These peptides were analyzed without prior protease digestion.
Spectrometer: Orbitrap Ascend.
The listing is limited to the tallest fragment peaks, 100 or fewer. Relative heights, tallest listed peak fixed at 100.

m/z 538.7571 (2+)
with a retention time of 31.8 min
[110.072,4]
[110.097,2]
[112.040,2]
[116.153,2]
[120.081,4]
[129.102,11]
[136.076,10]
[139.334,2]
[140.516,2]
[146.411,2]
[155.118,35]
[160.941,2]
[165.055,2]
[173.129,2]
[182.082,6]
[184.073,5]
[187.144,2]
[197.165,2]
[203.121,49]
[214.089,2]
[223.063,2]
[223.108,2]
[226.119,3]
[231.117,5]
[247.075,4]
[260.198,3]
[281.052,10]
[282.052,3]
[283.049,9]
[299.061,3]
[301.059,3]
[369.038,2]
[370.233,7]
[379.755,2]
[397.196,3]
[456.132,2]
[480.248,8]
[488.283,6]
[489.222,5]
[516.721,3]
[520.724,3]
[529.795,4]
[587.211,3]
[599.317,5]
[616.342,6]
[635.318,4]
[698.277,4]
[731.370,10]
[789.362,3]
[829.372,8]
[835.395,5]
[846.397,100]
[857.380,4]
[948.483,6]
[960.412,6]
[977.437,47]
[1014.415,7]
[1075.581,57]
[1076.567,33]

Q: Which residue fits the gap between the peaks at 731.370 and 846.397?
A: The step is 115.027; aspartate (D) has residue mass 115.027 and matches it.

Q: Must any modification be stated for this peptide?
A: None to report.

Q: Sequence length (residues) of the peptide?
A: Residues: 9.

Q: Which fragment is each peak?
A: {"260.198": "y2 +KL", "488.283": "y4 +NN", "616.342": "y5 +Q", "731.370": "y6 +D", "846.397": "y7 +D", "977.437": "y8 +M", "489.222": "y8^2", "231.117": "b2 +VM", "599.317": "y5-17", "829.372": "y7-17", "960.412": "y8-17", "203.121": "a2", "247.075": "int. MD"}

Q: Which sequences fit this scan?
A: VMDDQNNKL, firm

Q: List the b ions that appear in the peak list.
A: b2.

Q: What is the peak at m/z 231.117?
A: At m/z 231.117: b2, corresponding to the first 2 residues (VM), charge 1+.